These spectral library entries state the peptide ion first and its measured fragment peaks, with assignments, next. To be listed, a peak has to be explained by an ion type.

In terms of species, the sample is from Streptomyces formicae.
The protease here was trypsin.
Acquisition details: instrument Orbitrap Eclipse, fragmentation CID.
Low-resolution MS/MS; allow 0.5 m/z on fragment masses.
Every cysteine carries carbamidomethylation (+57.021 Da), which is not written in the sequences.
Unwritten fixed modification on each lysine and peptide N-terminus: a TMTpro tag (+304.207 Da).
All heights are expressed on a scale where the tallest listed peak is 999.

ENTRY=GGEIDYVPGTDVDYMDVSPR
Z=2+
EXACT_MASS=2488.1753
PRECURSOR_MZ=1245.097
458.2 : 77 y4
459.1 : 11 y4 iso1
548.3 : 53 b3
661.4 : 41 b4
776.4 : 283 b5
777.4 : 35 b5 iso1
867.4 : 194 y7
868.4 : 39 y7 iso1
911.3 : 33 a6
939.5 : 332 b6
940.4 : 43 b6 iso1
982.4 : 28 y8
1010.5 : 51 a7
1020.5 : 17 b7-H2O
1038.5 : 674 b7
1081.5 : 178 y9
1082.5 : 25 y9 iso1
1192.6 : 19 b9
1354.6 : 43 y12
1408.6 : 68 b11
1409.6 : 21 b11 iso1
1433.7 : 47 y13-H2O
1451.6 : 999 y13
1452.6 : 311 y13 iso1
1507.7 : 20 b12
1550.7 : 119 y14
1551.7 : 34 y14 iso1
1622.7 : 136 b13
1713.7 : 280 y15
1714.7 : 95 y15 iso1
1828.8 : 73 y16
1829.7 : 27 y16 iso1
1916.9 : 16 b15
1941.8 : 34 y17
1942.8 : 11 y17 iso1
Confidence: very strong

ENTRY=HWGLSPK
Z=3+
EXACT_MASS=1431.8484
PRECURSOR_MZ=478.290
274.7 : 260 y2(2+)
318.2 : 75 y3(2+)
343.2 : 195 b3(2+)
399.7 : 379 b4(2+)
434.3 : 452 b5-H2O(2+) or y1-NH3
442.2 : 194 b1
443.2 : 999 b5(2+)
451.3 : 132 y1
472.3 : 370 parent-H2O(3+)
496.3 : 72 y6(2+)
548.4 : 819 y2
549.3 : 97 y2 iso1
628.4 : 16 b2
635.4 : 227 y3
685.3 : 28 b3
748.6 : 24 y4
798.5 : 66 b4
799.6 : 41 b4 iso1
805.5 : 30 y5
885.5 : 66 b5
886.3 : 13 b5 iso1
Confidence: very strong

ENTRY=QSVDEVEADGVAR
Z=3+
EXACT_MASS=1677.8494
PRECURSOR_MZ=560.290
175.1 : 78 y1
246.1 : 296 y2
345.2 : 122 y3
359.4 : 90 y7(2+)
402.2 : 259 y4
472.7 : 69 b6-H2O(2+)
481.8 : 999 b6(2+)
492.3 : 82 a2
517.2 : 499 y5
518.2 : 162 y5 iso1
531.2 : 167 y10(2+)
546.3 : 452 b7(2+)
582.3 : 294 b8(2+)
588.3 : 448 y6
619.4 : 225 b3
639.4 : 85 b9(2+)
668.3 : 146 b10(2+)
717.4 : 746 y7 or b11(2+)
752.8 : 95 b12(2+)
816.5 : 78 y8
863.5 : 382 b5
864.5 : 200 b5 iso1
962.5 : 122 b6
Confidence: very strong

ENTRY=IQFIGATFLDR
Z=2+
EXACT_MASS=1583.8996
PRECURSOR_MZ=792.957
390.1 : 84 y7(2+) or a1
418.3 : 307 b1
518.4 : 33 a2
546.3 : 176 b2
550.2 : 56 y4
651.3 : 60 y5
693.4 : 201 b3
722.4 : 37 y6
779.5 : 242 y7
784.0 : 166 parent-H2O(2+)
806.5 : 158 b4
863.5 : 50 b5
892.5 : 194 y8
934.6 : 111 b6
1035.6 : 66 b7
1039.6 : 213 y9
1150.5 : 84 y10-NH3
1164.6 : 51 b8-H2O
1167.6 : 999 y10
1168.5 : 50 y10 iso1
1182.7 : 52 b8
1295.8 : 67 b9
1392.8 : 32 b10-H2O
1410.8 : 688 b10
1411.8 : 99 b10 iso1
Confidence: very strong

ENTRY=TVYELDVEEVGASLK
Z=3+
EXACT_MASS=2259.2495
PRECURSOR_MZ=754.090
451.3 : 999 y1
452.3 : 253 y1 iso1
546.4 : 24 y2-H2O
562.8 : 79 b7(2+)
564.4 : 324 y2
565.4 : 91 y2 iso1
627.3 : 105 b8(2+)
633.4 : 43 y3-H2O
651.5 : 224 y3
652.5 : 73 y3 iso1
691.9 : 210 b9(2+)
704.6 : 31 y4-H2O
722.5 : 72 y4
723.3 : 44 y4 iso1
741.4 : 171 b10(2+)
770.4 : 336 b11(2+)
779.6 : 174 y5
780.5 : 75 y5 iso1
805.4 : 292 b12(2+)
839.9 : 153 b13-H2O(2+)
849.4 : 263 b13(2+)
896.5 : 306 b14-H2O(2+)
905.5 : 33 b14(2+)
910.6 : 30 b5
1025.6 : 26 b6
1124.6 : 78 b7
1125.6 : 66 b7 iso1
1253.7 : 24 b8
Confidence: very strong

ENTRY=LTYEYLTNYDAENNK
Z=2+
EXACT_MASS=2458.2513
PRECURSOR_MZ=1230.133
418.2 : 201 b1
451.4 : 124 y1
519.4 : 89 b2
679.4 : 279 y3
682.4 : 152 b3
808.3 : 181 y4
811.4 : 574 b4
862.5 : 72 y5-NH3
879.5 : 999 y5
880.4 : 140 y5 iso1
946.4 : 70 a5
974.5 : 590 b5
975.4 : 113 b5 iso1
994.5 : 412 y6
995.4 : 98 y6 iso1
1087.6 : 869 b6
1088.6 : 177 b6 iso1
1140.5 : 79 y7-NH3
1157.5 : 540 y7
1158.6 : 94 y7 iso1
1170.6 : 165 b7-H2O
1188.6 : 464 b7
1189.5 : 122 b7 iso1
1254.6 : 108 y8-NH3
1271.6 : 629 y8
1272.6 : 150 y8 iso1
1284.6 : 115 b8-H2O
1302.7 : 371 b8
1303.7 : 133 b8 iso1
1354.5 : 88 y9-H2O
1355.6 : 120 y9-NH3
1372.6 : 877 y9
1373.6 : 212 y9 iso1
1437.7 : 91 a9
1465.7 : 368 b9
1466.6 : 124 b9 iso1
1468.6 : 103 y10-NH3
1485.7 : 418 y10
1486.7 : 181 y10 iso1
1562.8 : 75 b10-H2O
1563.6 : 72 b10-H2O iso1
1580.7 : 986 b10
1581.7 : 453 b10 iso1
1631.7 : 126 y11-NH3
1648.8 : 397 y11
1649.8 : 235 y11 iso1
1651.8 : 281 b11
1777.7 : 210 y12
1778.8 : 104 y12 iso1
1780.8 : 252 b12
1781.7 : 165 b12 iso1
1894.8 : 142 b13
1895.8 : 78 b13 iso1
Confidence: very strong